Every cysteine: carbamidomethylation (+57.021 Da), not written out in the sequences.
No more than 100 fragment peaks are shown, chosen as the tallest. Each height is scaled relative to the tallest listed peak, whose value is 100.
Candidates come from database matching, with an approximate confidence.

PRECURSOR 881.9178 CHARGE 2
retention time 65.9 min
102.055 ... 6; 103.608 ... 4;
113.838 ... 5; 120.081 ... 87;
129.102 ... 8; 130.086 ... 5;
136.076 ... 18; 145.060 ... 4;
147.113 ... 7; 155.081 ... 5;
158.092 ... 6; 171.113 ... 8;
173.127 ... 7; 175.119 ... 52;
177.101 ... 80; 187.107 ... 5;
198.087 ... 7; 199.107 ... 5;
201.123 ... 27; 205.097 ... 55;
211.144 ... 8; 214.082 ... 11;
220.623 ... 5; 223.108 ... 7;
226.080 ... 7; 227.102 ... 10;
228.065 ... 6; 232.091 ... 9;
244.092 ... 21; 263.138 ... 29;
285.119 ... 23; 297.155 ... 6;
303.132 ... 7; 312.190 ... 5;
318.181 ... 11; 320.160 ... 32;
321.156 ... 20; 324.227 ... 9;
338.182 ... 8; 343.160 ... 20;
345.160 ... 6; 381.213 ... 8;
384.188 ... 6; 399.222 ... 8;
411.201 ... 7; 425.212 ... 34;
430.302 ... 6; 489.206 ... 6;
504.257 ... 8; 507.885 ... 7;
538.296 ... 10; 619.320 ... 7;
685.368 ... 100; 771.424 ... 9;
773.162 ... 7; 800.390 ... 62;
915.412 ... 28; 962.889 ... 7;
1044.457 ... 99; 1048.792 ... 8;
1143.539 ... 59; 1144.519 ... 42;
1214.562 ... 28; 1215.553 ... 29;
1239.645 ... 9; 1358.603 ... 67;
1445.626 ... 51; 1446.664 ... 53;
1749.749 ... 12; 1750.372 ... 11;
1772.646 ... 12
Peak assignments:
102.055  immonium E
120.081  immonium F
136.076  immonium Y
145.060  int. SG
158.092  y1-NH3
171.113  int. AV
173.127  int. IS-CO
175.119  y1
177.101  a2
201.123  int. IS
205.097  b2
214.082  int. SGS-H2O
232.091  int. SGS
318.181  b3
321.156  y2-NH3
338.182  y2
425.212  y3
538.296  y4
685.368  y5
800.390  y6
915.412  y7
1044.457  y8
1143.539  y9
1214.562  y10
1358.603  y12
1445.626  y13
Best hit: GFISGSAVEDDFISYR
Estimated confidence: 99%
Molecular formula: C79H115N19O27
Calculated mass: 1761.8210 Da
Bond coverage: 13 of 15
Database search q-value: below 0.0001
Order taken from the database: G1-F2, G5-S6

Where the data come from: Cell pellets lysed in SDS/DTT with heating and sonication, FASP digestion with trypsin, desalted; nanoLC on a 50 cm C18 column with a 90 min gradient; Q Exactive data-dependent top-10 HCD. Proteolytic enzyme: trypsin. Mass spectrometer used: Q Exactive.